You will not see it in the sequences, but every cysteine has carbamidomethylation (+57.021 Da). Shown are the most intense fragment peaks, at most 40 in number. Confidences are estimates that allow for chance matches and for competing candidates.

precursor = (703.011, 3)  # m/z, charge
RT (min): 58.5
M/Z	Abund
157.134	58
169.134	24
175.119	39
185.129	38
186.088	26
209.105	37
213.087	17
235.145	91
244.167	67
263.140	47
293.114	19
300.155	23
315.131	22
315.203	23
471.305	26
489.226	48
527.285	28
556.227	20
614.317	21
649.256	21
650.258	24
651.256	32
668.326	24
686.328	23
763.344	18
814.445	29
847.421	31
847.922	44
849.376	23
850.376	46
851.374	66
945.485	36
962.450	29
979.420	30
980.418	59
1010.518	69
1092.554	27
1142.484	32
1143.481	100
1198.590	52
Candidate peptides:
1) LADNPVDEDKPADISPDAPK [very likely]
Molecular formula: C90H143N23O35; Calculated monoisotopic mass: 2106.0117 Da; Explained intensity: 28%; Backbone bonds with an ion: 8 of 19; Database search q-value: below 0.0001; Taxon: Bombyx mori; Neutral mass: 2106.011 Da
Assignments: [(157.134, "a2"), (185.129, "b2"), (244.167, "y2"), (300.155, "b3"), (315.203, "y3"), (527.285, "y5"), (556.227, "internal PVDED"), (614.317, "y6"), (847.421, "y16(2+)"), (847.922, "y16(2+) 13C"), (1010.518, "y10")]

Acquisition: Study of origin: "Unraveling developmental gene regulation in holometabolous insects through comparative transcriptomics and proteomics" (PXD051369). In terms of species, the sample is from Bombyx mori. Cryo-milled whole animals lysed in LDS/DTT, short NuPAGE gel run, in-gel trypsin digestion, C18 StageTips; 50 cm C18 nanoLC, Orbitrap Exploris 480, positive mode, top-20 DDA; MaxQuant LFQ. Sample details: material: whole animal; time: pupa, day 3 post-pupation; stage: pupa. The sample was digested using trypsin. Measured on Orbitrap Exploris 480 (HCD).